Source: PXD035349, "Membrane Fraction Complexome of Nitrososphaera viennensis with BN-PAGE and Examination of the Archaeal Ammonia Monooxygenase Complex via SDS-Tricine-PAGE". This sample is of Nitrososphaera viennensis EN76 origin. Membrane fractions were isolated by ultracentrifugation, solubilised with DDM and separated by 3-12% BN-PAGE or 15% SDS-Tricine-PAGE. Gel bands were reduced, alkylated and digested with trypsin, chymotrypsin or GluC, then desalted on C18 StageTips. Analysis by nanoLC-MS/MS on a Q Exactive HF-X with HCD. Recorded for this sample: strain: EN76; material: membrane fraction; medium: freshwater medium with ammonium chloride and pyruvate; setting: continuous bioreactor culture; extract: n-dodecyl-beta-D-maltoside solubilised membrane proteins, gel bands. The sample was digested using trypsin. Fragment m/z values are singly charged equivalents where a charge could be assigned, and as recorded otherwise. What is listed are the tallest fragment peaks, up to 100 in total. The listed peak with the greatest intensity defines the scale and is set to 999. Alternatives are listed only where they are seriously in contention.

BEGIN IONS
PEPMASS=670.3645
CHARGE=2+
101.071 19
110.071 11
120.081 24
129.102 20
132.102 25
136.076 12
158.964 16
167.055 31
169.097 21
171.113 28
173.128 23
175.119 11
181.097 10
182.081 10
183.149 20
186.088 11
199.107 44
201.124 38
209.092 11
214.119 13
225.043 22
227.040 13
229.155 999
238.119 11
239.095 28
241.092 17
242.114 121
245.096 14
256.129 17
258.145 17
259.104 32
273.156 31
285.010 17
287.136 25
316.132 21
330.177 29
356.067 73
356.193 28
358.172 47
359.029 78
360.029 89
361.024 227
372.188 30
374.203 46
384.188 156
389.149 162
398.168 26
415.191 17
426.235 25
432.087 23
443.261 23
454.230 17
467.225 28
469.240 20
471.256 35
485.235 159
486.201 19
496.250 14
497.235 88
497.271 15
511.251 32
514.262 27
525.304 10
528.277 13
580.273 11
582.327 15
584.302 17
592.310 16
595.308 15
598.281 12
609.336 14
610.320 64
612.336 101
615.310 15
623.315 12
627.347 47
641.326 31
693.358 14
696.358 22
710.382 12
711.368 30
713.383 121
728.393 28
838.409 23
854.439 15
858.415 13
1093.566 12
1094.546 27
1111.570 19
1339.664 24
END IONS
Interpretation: ISGNVGVTPTGQPL, probability 99%
Modifications: none
Molecular formula: C58H98N16O20
Precursor mass error: +0.1 ppm
Matched intensity: 54%
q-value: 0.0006
Measured neutral mass: 1338.714 Da
Stretches of unproven order: I1-S2, P9-Q12
Peak identities: Q immonium (101.071) | y1 (132.102) | internal TP-CO (171.113) | a2 (173.128) | internal TP-H2O (181.097) | internal GQ (186.088) | internal TP (199.107) | b2 (201.124) | internal NV (214.119) | y2 (229.155) | internal PTG-H2O (238.119) | internal SGN-H2O (241.092) | internal PTG (256.129) | b3 (258.145) | internal SGN (259.104) | internal TGQ (287.136) | internal SGNV (358.172) | b4 (372.188) | internal PTGQ (384.188) | a5 (443.261) | b5-NH3 (454.230) | b5 (471.256) | y5-H2O (497.271) | b6-NH3 (511.251) | b6 (528.277) | y6-NH3 (595.308) | b7-H2O (609.336) | b7-NH3 (610.320) | y6 (612.336) | b7 (627.347) | y7-NH3 (696.358) | b8-H2O (710.382) | b8-NH3 (711.368) | y7 (713.383) | b8 (728.393) | b12-H2O (1093.566) | b12-NH3 (1094.546) | b12 (1111.570)